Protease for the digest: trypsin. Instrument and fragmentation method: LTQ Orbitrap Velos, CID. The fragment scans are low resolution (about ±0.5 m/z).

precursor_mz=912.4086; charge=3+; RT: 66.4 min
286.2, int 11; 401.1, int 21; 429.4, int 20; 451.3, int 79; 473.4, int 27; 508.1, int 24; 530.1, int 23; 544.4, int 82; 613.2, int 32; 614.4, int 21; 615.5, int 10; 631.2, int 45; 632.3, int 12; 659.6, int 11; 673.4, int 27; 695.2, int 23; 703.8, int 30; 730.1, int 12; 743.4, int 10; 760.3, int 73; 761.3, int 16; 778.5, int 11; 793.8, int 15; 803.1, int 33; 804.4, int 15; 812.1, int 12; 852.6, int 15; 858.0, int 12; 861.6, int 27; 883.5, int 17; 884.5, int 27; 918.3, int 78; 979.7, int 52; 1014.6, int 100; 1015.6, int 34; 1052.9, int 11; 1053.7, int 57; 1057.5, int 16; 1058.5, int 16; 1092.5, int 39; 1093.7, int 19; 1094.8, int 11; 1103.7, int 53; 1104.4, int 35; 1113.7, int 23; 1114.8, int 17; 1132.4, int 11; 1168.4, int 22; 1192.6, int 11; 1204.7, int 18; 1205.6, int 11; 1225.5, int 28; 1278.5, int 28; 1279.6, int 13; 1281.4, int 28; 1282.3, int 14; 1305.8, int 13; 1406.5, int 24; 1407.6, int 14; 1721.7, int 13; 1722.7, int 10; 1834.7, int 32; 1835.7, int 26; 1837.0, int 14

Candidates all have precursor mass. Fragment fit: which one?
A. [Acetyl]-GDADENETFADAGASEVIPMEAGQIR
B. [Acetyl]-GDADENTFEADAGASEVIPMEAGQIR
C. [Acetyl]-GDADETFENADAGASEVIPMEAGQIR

Chosen: C ([Acetyl]-GDADETFENADAGASEVIPMEAGQIR). Count the b and y ions that match: 20 for A, 20 for B and 24 for C.

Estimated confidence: 99%
Explained peaks:
m/z 286.2: b3
m/z 401.1: b4
m/z 451.3: y8^2
m/z 473.4: y4
m/z 530.1: b5
m/z 544.4: y5
m/z 613.2: b6-H2O
m/z 631.2: b6
m/z 632.3: b6 isotope
m/z 673.4: y6
m/z 703.8: b14^2
m/z 760.3: b7-H2O
m/z 761.3: b7-H2O isotope
m/z 803.1: b16-H2O^2
m/z 804.4: y7
m/z 812.1: b16^2
m/z 852.6: b17-H2O^2
m/z 858.0: y17^2
m/z 861.6: b17^2
m/z 883.5: y8-H2O
m/z 884.5: y8-NH3
m/z 918.3: b18^2
m/z 979.7: y19^2
m/z 1014.6: y9
m/z 1015.6: y9 isotope
m/z 1052.9: y20^2
m/z 1092.5: b10
m/z 1093.7: b10 isotope
m/z 1103.7: y21^2
m/z 1113.7: y10
m/z 1114.8: y10 isotope
m/z 1132.4: b22^2
m/z 1168.4: y22^2
m/z 1225.5: y23^2
m/z 1278.5: b12
m/z 1279.6: b12 isotope
m/z 1281.4: b25^2
m/z 1406.5: b14
m/z 1407.6: b14 isotope
m/z 1721.7: b17
m/z 1722.7: b17 isotope
m/z 1834.7: b18
m/z 1835.7: b18 isotope